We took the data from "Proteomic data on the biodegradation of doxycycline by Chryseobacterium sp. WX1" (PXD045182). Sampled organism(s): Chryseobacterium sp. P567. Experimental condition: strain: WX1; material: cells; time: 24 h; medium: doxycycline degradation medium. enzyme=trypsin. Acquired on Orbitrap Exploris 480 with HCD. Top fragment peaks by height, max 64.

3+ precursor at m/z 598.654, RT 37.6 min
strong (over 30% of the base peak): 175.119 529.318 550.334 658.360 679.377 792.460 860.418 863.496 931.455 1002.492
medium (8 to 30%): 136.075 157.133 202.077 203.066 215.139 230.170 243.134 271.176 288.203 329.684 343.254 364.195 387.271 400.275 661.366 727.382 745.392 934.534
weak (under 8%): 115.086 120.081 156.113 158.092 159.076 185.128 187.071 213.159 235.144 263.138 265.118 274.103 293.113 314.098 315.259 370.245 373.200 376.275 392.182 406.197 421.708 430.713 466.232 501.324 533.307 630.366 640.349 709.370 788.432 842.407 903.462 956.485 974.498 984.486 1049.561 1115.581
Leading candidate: (tmt)-LGEESDAALEYVIR
Estimated probability: 0.99
PTMs: a TMT 6/10/11-plex tag on the N-terminus
Molecular formula: C76[13C]4H129N18[15N]O27
Explained intensity: 92%
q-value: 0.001
Precursor neutral mass: 1792.940 Da
Order not fixed by the main ion series: none
Peak assignments: Y immonium (136.075), int AL-CO (157.133), y1-NH3 (158.092), int GE-CO (159.076), y1 (175.119), int AL (185.128), int GE (187.071), int SD (203.066), int VI (213.159), int LE-CO (215.139), whole tag (230.170), int YV-CO (235.144), int LE (243.134), int YV (263.138), int EY-CO (265.118), y2-NH3 (271.176), int SDA (274.103), y2 (288.203), int EY (293.113), a1 (315.259), b1 (343.254), y3-NH3 (370.245), y3 (387.271), int EYV (392.182), b2 (400.275), int LEY (406.197), a3 (501.324), b3 (529.318), y4-NH3 (533.307), y4 (550.334), a4 (630.366), b4-H2O (640.349), b4 (658.360), y5-H2O (661.366), y5 (679.377), b5-H2O (727.382), b5 (745.392), y6 (792.460), b6-H2O (842.407), b6 (860.418), y7 (863.496), a7 (903.462), b7 (931.455), y8 (934.534), a8 (974.498), b8-H2O (984.486), b8 (1002.492), y9 (1049.561), b9 (1115.581)